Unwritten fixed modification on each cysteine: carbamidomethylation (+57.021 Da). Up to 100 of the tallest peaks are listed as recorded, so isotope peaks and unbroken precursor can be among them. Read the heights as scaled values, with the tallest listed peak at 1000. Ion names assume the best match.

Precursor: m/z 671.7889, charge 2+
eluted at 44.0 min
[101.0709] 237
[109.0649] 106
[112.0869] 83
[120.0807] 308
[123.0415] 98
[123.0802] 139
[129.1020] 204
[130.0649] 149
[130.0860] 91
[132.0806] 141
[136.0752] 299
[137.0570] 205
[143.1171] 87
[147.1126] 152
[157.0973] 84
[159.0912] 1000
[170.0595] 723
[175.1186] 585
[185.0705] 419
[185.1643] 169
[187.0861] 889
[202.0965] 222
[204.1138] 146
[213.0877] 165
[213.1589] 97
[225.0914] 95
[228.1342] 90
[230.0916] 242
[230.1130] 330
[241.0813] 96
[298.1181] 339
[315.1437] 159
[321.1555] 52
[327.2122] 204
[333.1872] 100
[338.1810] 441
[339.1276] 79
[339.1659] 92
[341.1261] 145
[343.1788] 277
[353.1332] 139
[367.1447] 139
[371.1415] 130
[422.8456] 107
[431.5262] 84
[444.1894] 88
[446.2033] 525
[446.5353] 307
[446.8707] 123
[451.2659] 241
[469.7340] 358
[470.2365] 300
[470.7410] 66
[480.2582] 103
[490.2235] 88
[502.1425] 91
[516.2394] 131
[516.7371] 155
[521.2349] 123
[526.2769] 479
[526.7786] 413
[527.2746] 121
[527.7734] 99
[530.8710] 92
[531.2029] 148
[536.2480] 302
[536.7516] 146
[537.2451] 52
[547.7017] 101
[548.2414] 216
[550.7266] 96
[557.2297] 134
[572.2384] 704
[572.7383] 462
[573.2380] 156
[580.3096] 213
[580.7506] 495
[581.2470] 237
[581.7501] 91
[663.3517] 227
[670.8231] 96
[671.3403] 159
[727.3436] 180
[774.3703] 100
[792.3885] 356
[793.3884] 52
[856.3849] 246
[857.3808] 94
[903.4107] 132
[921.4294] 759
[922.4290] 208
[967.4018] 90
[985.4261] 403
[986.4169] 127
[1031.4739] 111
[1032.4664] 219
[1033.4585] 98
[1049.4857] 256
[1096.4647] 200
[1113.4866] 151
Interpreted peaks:
ion	m/z
y1	175.1186
y2	338.1810
y3	451.2659
y4	580.3096
y5	727.3436
y6	856.3849
y7	985.4261
y8	1113.4866
b1	230.0916
y2-NH3	321.1555
y6-CH4SO	792.3885
y7-CH4SO	921.4294
y8-CH4SO	1049.4857
y8-NH3	1096.4647
y8-H2O++	548.2414
b2-NH3	341.1261
a1	202.0965
imm. Q	101.0709
imm. R-NH3	112.0869
imm. Y	136.0752
imm. W	159.0912
y6-CH4SO M+1	793.3884
y6 M+1	857.3808
y7-CH4SO M+1	922.4290
Leading candidate: (carb)-WQEEM(ox)ELYR
How sure: high
Calculated mass: 1341.5660 Da | Mass error: -2.0 ppm | Explained intensity: 31% | Backbone bonds with an ion: 8 of 8 | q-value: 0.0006 | Protein: Apolipoprotein A-I (APOA1, P02647) | Protein positions: 132-140 | Observed mass: 1341.563 Da | Order not shown by the fragments: none

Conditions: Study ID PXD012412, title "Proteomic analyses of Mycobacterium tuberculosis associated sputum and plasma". The study's record names Mycobacterium tuberculosis and Homo sapiens. Recorded for this sample: material: blood plasma; extract: FASP tryptic digest. Protein cleavage by trypsin. Fragmentation was carried out by HCD, with Q Exactive as the instrument.